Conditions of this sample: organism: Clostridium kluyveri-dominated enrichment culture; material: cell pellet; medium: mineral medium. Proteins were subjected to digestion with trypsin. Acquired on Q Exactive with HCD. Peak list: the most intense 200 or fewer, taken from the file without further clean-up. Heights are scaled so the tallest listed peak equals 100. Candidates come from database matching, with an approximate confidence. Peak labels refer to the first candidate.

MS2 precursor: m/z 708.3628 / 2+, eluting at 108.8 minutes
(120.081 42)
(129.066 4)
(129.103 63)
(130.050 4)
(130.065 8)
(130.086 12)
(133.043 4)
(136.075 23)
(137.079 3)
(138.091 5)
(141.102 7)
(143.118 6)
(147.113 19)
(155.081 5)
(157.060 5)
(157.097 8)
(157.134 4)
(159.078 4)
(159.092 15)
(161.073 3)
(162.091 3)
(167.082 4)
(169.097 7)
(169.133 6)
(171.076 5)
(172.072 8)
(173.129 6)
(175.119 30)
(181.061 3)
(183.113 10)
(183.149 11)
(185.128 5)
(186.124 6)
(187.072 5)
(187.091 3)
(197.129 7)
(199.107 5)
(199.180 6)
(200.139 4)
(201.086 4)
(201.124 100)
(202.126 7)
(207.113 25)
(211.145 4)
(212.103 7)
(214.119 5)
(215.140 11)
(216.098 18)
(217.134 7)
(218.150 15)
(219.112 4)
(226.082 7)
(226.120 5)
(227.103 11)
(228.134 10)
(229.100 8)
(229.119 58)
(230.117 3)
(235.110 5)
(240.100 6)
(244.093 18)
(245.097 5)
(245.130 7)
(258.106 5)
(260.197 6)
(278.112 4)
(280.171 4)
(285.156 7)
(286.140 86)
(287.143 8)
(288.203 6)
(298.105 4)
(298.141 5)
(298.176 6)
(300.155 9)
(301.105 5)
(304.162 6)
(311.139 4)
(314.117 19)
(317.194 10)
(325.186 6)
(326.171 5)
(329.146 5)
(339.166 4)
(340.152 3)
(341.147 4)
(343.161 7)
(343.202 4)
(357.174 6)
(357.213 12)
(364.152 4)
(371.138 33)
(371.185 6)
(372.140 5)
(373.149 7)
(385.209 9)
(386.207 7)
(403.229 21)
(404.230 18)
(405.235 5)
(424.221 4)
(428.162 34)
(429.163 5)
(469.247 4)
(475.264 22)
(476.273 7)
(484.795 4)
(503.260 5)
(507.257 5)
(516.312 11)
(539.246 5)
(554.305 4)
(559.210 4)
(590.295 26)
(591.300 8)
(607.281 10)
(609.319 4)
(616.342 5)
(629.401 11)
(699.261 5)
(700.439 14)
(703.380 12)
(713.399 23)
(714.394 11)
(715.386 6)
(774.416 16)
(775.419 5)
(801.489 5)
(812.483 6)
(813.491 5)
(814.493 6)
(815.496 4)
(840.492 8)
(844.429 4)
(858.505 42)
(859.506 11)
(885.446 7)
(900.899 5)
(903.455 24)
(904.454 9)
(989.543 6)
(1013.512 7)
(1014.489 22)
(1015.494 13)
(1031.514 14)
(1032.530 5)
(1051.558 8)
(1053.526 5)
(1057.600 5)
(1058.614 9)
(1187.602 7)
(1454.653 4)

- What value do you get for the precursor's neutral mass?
  1414.711 Da, where the mass equals 2 times (m/z − 1.00728).

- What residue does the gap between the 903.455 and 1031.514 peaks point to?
  That is a gap of 128.059, so it matches glutamine (Q) (residue mass 128.059).

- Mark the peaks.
  147.113: y1 +K; 218.150: y2 +A; 475.264: y4 +AW; 590.295: y5 +D; 703.380: y6 +I; 774.416: y7 +A; 903.455: y8 +E; 1031.514: y9 +Q; 1187.602: y11 +GV; 229.119: b2 +DL; 286.140: b3 +G; 385.209: b4 +V; 129.103: y1-H2O; 130.086: y1-NH3; 200.139: y2-H2O; 885.446: y8-H2O; 1013.512: y9-H2O; 1014.489: y9-NH3; 507.257: y9-H2O++; 201.124: a2; 357.213: a4; 285.156: internal GVQ; 300.155: internal AID; 329.146: internal QEA; 339.166: internal VQE-H2O; 357.174: internal VQE; 373.149: internal DAW; 159.092: imm W; 202.126: a2 iso1; 287.143: b3 iso1; 591.300: y5 iso1; 775.419: y7 iso1; 904.454: y8 iso1; 1015.494: y9-NH3 iso1

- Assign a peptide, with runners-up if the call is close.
  DLGVQEAIDAWAK
Probability: 0.99
Other contenders: none found

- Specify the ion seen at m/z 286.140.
  The peak at m/z 286.140 is b3: the first 3 residues (DLG), charge 1+.

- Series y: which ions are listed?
  y1, y2, y4, y5, y6, y7, y8, y9 and y11.

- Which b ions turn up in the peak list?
  b2, b3 and b4.

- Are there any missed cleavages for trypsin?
  No missed cleavages.